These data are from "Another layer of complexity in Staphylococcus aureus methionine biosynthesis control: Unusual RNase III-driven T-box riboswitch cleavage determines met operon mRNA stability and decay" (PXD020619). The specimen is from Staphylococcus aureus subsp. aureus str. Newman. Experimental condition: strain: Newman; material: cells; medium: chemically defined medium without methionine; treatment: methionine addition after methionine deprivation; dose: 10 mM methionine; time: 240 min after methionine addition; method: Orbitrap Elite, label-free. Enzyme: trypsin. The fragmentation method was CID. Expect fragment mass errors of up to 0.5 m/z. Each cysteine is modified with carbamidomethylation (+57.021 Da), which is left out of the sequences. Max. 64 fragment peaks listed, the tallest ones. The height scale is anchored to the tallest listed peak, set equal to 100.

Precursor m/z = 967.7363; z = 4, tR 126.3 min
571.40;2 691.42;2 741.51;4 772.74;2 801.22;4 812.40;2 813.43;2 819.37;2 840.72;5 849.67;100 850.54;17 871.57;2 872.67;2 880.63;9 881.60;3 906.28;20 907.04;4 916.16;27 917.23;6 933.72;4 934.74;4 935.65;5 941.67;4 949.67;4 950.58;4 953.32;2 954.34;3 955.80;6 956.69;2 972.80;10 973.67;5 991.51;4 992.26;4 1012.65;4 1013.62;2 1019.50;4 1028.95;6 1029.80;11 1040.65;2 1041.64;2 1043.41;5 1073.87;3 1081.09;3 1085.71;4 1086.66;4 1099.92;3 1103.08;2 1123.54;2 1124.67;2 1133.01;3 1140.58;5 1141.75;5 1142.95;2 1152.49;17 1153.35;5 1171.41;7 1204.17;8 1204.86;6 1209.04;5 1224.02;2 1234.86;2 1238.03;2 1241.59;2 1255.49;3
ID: no confident match